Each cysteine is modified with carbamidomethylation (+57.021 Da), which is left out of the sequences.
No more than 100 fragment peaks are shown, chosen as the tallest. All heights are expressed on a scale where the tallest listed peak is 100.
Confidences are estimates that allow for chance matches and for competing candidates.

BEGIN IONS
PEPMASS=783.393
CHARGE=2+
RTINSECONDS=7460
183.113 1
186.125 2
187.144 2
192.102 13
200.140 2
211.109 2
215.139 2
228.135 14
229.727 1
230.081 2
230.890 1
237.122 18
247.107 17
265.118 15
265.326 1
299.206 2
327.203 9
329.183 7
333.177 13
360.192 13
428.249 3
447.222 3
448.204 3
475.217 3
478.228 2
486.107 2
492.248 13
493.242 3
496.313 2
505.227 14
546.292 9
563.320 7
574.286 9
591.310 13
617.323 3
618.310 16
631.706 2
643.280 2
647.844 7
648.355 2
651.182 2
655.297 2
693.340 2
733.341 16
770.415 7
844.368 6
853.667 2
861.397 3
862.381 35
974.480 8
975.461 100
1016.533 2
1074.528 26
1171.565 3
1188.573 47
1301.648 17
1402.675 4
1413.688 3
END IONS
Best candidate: YTLNVLEDLGDGQ(deam)K
How sure: firm, 99%
Other candidates: none close
Calculated mass: 1564.7621 Da
Matched intensity: 82%
Backbone bonds with an ion: 10 of 13
Peak assignments: 187.144 int TL-CO | 200.140 int LN-CO | 215.139 int TL | 228.135 int LN | 237.122 a2 | 247.107 b2-H2O | 265.118 b2 | 327.203 int LNV | 329.183 int TLN | 333.177 y3 | 360.192 b3-H2O | 428.249 int TLNV | 448.204 y4 | 475.217 b4-NH3 | 492.248 b4 | 505.227 y5 | 563.320 a5 | 574.286 b5-NH3 | 591.310 b5 | 618.310 y6 | 693.340 y13-NH3^2 | 733.341 y7 | 844.368 y8-H2O | 862.381 y8 | 975.461 y9 | 1074.528 y10 | 1171.565 y11-NH3 | 1188.573 y11 | 1301.648 y12

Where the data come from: Sample from Homo sapiens. Recorded for this sample: run type: fraction series; material: cell lysate tryptic digest; method: 2D SCX-RP UHPLC-MS/MS, long gradients; fraction: SCX 10 mM salt step. Protease: trypsin. Fragmentation used: HCD.